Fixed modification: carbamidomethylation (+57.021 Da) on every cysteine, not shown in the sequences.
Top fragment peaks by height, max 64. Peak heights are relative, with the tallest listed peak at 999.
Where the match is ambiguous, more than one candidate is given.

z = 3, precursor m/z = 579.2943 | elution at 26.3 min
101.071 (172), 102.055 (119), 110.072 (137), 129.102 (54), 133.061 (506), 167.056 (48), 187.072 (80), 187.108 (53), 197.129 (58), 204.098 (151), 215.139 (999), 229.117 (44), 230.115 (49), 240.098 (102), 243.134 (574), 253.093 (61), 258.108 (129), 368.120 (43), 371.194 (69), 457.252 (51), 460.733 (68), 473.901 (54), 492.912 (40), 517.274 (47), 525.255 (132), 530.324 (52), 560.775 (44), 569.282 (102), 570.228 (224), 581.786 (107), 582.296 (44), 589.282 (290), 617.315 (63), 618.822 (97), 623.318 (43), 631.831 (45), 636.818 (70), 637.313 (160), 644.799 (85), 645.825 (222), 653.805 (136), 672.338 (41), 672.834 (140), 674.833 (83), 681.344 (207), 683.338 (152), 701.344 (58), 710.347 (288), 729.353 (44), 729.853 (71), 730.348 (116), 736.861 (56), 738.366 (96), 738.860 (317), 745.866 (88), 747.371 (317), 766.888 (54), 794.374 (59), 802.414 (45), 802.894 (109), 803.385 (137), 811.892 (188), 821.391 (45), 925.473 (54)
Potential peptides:
1. LEQEVSRPIDHDLAN - 99%
PTMs: none
Molecular formula: C73H118N22O27
Calculated monoisotopic mass: 1734.8537 Da
Explained intensity: 64%
Bond coverage: 8 of 14
Source protein: Breast cancer anti-estrogen resistance protein 1 (BCAR1, P56945)
Position in protein: 707-721
Organism: Homo sapiens
Residues whose order the peaks leave open: S6-D12
Identified fragments:
101.071 172 imm. Q
102.055 119 imm. E
110.072 137 imm. H
129.102 54 none
133.061 506 y1
167.056 48 none
187.072 80 y2-NH3
187.108 53 internal VS
197.129 58 none
204.098 151 y2
215.139 999 a2
229.117 44 internal EV
230.115 49 internal EQ-CO
240.098 102 internal EQ-H2O
243.134 574 b2
253.093 61 internal DH
258.108 129 internal EQ
368.120 43 internal DHD
371.194 69 b3
457.252 51 none
460.733 68 none
473.901 54 none
492.912 40 none
517.274 47 none
525.255 132 none
530.324 52 none
560.775 44 y10-NH3++
569.282 102 y10++
570.228 224 none
581.786 107 none
582.296 44 none
589.282 290 none
617.315 63 none
618.822 97 y11++
623.318 43 none
631.831 45 none
636.818 70 none
637.313 160 none
644.799 85 none
645.825 222 none
653.805 136 none
672.338 41 none
672.834 140 none
674.833 83 y12-NH3++
681.344 207 none
683.338 152 y12++
701.344 58 b12-H2O++
710.347 288 b12++
729.353 44 none
729.853 71 none
730.348 116 none
736.861 56 none
738.366 96 y13-H2O++
738.860 317 y13-NH3++
745.866 88 none
747.371 317 y13++
766.888 54 b13++
794.374 59 none
802.414 45 b14++
802.894 109 y14-H2O++
803.385 137 y14-NH3++
811.892 188 y14++
821.391 45 none
925.473 54 none

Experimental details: organism=Homo sapiens. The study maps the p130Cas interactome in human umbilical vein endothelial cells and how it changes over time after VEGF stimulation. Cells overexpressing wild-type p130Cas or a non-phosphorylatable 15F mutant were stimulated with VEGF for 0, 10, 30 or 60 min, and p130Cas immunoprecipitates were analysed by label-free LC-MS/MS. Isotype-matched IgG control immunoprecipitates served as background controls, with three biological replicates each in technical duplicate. MS2 fragmentation method: HCD.